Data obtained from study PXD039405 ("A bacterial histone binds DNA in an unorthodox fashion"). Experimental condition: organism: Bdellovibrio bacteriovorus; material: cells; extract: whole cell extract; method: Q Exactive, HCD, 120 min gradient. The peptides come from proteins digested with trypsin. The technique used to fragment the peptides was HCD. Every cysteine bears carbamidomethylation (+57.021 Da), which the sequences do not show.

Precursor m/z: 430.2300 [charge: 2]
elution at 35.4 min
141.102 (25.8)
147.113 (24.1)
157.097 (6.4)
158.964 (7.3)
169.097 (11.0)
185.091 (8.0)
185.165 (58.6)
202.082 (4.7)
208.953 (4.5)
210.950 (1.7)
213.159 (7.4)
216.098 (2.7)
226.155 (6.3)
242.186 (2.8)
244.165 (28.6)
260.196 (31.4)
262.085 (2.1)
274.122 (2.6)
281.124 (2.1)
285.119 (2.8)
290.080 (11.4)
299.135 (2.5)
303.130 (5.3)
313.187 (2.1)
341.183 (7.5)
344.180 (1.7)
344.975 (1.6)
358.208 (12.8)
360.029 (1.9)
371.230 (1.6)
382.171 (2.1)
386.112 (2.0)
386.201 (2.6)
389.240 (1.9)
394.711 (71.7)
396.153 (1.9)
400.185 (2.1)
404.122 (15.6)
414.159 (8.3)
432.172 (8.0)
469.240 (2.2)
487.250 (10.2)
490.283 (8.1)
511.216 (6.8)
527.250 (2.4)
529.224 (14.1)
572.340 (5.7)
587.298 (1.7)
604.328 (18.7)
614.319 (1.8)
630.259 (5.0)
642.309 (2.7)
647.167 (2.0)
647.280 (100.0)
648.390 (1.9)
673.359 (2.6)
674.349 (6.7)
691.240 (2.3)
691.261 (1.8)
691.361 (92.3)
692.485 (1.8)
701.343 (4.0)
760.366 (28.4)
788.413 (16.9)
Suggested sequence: APSNTELK (99%)
Formula: C36H62N10O14 | Theoretical neutral mass: 858.4447 Da | Precursor mass error: +0.9 ppm | Share of listed intensity explained: 50% | Cleavages seen: 7 of 7 | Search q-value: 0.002 | Source protein: ABC transporter substrate-binding protein (B9G79_08215, A0A1Z3N7X4) | Location: 24-31 | Organism: Bdellovibrio bacteriovorus | Measured neutral mass: 858.445 Da | Order taken from the database: none
Peaks accounted for: y6 691.361, y7++ 394.711, y2 260.196, a2 141.102, y1 147.113, y5 604.328, y7 788.413, int PSNTE 529.224, b2 169.097, y4 490.283, int PS 185.091, int SNTE 432.172, int PS-CO 157.097, int SNT 303.130, int SN 202.082, y2-H2O 242.186, int SNT-H2O 285.119, int NT 216.098, int PSNTEL 642.309, y7-NH3++ 386.201, int PSN 299.135, int PSN-H2O 281.124, int PSNT 400.185, y3 389.240, y5-NH3 587.298, int TEL 344.180, y3-H2O 371.230